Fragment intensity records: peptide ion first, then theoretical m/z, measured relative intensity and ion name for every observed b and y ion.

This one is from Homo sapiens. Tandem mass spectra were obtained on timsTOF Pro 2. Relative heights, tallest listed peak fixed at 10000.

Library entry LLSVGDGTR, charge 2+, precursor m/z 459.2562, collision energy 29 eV
314.207 [10000] = b3
448.215 [8687] = y4
585.324 [9092] = b6
604.305 [8184] = y6
642.346 [7476] = b7
691.337 [8887] = y7
804.421 [9697] = y8

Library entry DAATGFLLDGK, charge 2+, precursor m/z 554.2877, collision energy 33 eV
432.245 [3589] = y4
563.246 [5801] = b6
692.398 [8018] = y6
749.419 [4580] = y7
850.467 [2976] = y8
921.504 [10000] = y9

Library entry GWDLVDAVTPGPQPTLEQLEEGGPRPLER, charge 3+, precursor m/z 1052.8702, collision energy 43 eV
359.135 [5903] = b3
472.219 [5327] = b4
571.287 [5576] = b5
626.836 [7295] = y11(2+)
686.314 [1968] = b6
757.352 [7705] = b7
856.420 [4917] = b8
957.468 [5166] = b9
1023.534 [6313] = y18(2+)
1052.045 [5327] = y19(2+)
1054.520 [5083] = b10
1100.572 [5000] = y20(2+)
1111.542 [4016] = b11
1151.095 [10000] = y21(2+)
1200.630 [4509] = y22(2+)
1236.148 [4673] = y23(2+)
1293.661 [2705] = y24(2+)
1343.196 [2788] = y25(2+)

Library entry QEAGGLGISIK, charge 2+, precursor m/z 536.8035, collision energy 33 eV
258.108 [10000] = b2
517.334 [5981] = y5
630.419 [5356] = y6
687.440 [1786] = y7
744.461 [9287] = y8
815.499 [6431] = y9
944.541 [1697] = y10